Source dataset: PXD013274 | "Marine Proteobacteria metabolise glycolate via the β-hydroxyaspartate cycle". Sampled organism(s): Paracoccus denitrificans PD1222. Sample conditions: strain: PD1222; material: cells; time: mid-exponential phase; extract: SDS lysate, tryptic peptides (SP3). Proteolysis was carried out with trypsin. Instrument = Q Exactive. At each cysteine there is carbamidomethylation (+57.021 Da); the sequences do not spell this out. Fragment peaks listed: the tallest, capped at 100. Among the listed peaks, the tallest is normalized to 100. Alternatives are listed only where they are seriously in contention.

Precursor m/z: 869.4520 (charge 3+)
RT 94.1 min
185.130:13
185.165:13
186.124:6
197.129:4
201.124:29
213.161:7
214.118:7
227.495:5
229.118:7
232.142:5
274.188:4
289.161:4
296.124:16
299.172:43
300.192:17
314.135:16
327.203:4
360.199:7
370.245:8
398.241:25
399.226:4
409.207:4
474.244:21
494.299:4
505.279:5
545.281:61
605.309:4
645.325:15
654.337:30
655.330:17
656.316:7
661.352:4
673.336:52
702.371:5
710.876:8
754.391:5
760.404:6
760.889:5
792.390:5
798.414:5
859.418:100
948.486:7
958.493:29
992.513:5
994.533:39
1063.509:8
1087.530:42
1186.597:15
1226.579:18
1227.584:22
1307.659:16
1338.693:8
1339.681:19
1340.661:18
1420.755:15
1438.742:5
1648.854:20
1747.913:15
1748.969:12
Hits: {"VLDENARPVPDTLVEVWQANAGGR": "99%"}
Molecular formula: C113H180N34O37; Theoretical neutral mass: 2605.3249 Da; Share of listed intensity explained: 70%; Bond coverage: 14 of 23; Protein match: Protocatechuate 3,4-dioxygenase, beta subunit (Pden_3493, A1B7R9); Protein positions: 82-105; Species: Paracoccus denitrificans; Measured neutral mass: 2605.334 Da
What each peak is: 859.418 is y8, 545.281 is y6, 673.336 is y7, 1087.530 is y10, 994.533 is b9, 654.337 is b12++, 201.124 is int. LD-CO, 958.493 is y9, 474.244 is y5, 1648.854 is b15, 300.192 is a3, 655.330 is int. PDTLVE, 1307.659 is b12, 314.135 is int. PDT, 296.124 is int. PDT-H2O, 645.325 is b12-H2O++, 1186.597 is y11, 1747.913 is b16, 1420.755 is b13, 185.165 is a2, 710.876 is b13++, 360.199 is y4, 229.118 is int. LD, 656.316 is y7-NH3, 213.161 is b2, 760.404 is b14++, 232.142 is y2, 798.414 is b7, 702.371 is b13-NH3++, 289.161 is y3, 409.207 is int. PVPD, 197.129 is int. PV